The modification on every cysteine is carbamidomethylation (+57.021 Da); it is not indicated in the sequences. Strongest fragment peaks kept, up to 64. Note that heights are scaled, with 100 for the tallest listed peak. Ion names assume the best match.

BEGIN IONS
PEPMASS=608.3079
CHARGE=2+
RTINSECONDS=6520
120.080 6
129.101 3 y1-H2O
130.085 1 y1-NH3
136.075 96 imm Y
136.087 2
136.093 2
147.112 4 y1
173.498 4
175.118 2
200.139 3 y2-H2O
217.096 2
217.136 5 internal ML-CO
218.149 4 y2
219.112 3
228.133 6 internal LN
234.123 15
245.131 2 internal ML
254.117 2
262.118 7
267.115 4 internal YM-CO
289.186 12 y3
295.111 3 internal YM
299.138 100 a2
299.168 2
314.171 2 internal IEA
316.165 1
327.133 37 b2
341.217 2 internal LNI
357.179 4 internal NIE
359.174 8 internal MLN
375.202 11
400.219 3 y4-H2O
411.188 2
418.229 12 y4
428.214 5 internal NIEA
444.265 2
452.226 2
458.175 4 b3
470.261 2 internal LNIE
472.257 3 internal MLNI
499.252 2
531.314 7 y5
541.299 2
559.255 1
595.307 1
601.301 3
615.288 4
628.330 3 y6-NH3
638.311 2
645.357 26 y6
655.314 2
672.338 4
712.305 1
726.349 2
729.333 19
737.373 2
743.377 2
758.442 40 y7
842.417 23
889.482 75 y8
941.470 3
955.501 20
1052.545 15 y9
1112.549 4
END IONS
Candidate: YYMLNIEAAK
Estimated probability: 99%
Modified residues: none | Calculated monoisotopic mass: 1214.6005 Da | Mass error: +0.6 ppm | Matched intensity: 75% | Bond coverage: 9 of 9 | Protein match: Sorting nexin-5 (Snx5, Q9D8U8) | Organism: Mus musculus | Observed mass: 1214.601 Da
Another precursor seems to contribute: NFLINYYNR [z=2] - 175.118 is y1, 262.118 is b2, 375.202 is b3, 452.226 is y3, 615.288 is y4, 729.333 is y5, 842.417 is y6, 955.501 is y7

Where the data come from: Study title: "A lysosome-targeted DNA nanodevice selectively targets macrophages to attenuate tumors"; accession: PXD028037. The sample originates from Mus musculus. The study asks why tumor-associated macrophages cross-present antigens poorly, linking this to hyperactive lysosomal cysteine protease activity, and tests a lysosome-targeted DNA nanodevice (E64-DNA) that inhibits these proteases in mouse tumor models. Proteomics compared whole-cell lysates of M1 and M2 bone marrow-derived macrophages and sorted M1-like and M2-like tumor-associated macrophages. Proteins were subjected to digestion with trypsin. The mass spectrometer used was Orbitrap Fusion Lumos, with HCD as the fragmentation method.